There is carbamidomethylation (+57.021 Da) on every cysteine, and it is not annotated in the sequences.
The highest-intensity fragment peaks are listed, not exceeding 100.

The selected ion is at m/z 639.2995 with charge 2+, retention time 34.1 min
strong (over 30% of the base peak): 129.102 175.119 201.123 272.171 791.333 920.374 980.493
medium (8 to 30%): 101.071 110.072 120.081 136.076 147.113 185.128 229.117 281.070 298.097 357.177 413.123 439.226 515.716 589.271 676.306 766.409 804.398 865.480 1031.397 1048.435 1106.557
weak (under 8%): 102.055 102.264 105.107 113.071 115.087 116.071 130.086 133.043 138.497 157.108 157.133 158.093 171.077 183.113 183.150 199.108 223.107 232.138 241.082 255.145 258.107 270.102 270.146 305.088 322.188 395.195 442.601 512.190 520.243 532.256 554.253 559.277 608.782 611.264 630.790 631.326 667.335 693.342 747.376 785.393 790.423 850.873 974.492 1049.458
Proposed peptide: CHDVVIDTYR (99%)
Elemental formula: C54H84N16O18S
Explained intensity: 28%
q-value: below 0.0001
Organism: Homo sapiens
Neutral mass: 1276.584 Da
Stretches of unproven order: T8-Y9
Peak labels:
immonium H	110.072
a(1)	133.043
immonium Y	136.076
y(1)-18	157.108
y(1)-17	158.093
y(1)	175.119
a(2)	270.102
b(2)	298.097
b(3)	413.123
y(3)	439.226
b(4)	512.190
y(4)	554.253
y(9)^2	559.277
b(5)	611.264
p-17^2	630.790
y(5)	667.335
y(6)	766.409
y(7)	865.480
y(8)	980.493

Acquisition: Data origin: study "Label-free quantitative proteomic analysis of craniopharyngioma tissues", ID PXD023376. The biological material was derived from Homo sapiens. Peptides were generated by digestion with trypsin. Instrument = Q Exactive Plus; fragmentation = HCD.